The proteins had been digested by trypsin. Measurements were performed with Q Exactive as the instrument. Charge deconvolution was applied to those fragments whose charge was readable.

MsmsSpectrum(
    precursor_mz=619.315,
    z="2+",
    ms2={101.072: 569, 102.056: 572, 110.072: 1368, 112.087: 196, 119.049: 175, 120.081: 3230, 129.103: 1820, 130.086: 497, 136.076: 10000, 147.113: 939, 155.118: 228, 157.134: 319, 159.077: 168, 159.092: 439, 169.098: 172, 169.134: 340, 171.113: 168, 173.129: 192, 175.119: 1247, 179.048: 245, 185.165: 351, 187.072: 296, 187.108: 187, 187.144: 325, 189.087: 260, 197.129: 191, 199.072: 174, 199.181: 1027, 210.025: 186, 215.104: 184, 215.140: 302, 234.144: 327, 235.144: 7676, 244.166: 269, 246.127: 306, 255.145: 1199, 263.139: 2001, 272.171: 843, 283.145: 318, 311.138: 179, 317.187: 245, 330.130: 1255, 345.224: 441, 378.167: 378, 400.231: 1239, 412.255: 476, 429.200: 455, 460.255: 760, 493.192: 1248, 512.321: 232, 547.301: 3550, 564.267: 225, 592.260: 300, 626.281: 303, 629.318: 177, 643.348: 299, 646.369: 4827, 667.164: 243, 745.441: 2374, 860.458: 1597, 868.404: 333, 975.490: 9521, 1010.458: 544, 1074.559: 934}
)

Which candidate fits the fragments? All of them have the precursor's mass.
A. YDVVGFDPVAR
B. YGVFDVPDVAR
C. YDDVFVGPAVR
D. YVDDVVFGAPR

D, that is, YVDDVVFGAPR. b and y ions that find a matching peak: 5 for A, 4 for B, 5 for C and 13 for D.

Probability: 0.99
Interpreted peaks: 112.087 [R-NH3 immonium]; 120.081 [F immonium]; 136.076 [Y immonium]; 169.098 [AP internal]; 175.119 [y1]; 187.108 [VD-CO internal]; 215.104 [VD internal]; 235.144 [a2]; 255.145 [y2-NH3]; 263.139 [b2]; 272.171 [y2]; 330.130 [VDD internal]; 378.167 [b3]; 400.231 [y4]; 429.200 [VDDV internal]; 493.192 [b4]; 547.301 [y5]; 564.267 [a5]; 592.260 [b5]; 646.369 [y6]; 745.441 [y7]; 860.458 [y8]; 975.490 [y9]; 1074.559 [y10]